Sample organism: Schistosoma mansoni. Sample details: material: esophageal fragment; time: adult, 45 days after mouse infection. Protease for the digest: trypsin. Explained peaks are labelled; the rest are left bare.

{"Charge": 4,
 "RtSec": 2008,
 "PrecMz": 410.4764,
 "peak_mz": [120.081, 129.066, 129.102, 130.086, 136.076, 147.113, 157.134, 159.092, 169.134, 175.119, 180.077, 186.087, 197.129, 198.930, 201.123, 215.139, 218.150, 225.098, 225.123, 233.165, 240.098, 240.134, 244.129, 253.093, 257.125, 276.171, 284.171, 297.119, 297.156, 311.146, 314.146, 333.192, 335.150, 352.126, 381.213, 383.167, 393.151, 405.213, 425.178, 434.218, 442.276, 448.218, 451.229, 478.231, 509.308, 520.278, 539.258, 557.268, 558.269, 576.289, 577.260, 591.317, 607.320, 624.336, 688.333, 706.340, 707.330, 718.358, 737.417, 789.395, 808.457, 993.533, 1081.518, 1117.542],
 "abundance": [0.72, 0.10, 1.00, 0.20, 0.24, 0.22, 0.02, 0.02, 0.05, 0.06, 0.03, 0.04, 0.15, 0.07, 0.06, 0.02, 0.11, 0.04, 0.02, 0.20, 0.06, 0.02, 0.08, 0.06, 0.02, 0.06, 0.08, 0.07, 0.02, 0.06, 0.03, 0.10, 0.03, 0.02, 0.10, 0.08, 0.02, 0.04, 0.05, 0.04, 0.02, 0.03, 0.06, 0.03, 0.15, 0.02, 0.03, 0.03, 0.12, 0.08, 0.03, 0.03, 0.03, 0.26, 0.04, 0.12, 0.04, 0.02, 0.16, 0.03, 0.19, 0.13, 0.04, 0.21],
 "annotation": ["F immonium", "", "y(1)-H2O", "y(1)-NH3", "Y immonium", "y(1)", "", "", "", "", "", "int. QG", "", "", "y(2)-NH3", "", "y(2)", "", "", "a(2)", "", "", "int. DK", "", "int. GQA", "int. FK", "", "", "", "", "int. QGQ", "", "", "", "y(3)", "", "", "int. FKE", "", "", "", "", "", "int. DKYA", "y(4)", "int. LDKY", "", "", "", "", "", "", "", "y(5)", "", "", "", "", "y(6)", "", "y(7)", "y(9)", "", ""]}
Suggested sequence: IFKEQGQALDKYAK, very high, 99%
PTMs: none | Precursor mass error: -0.7 ppm | Bond coverage: 8 of 13 | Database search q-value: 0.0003 | Neutral mass: 1637.876 Da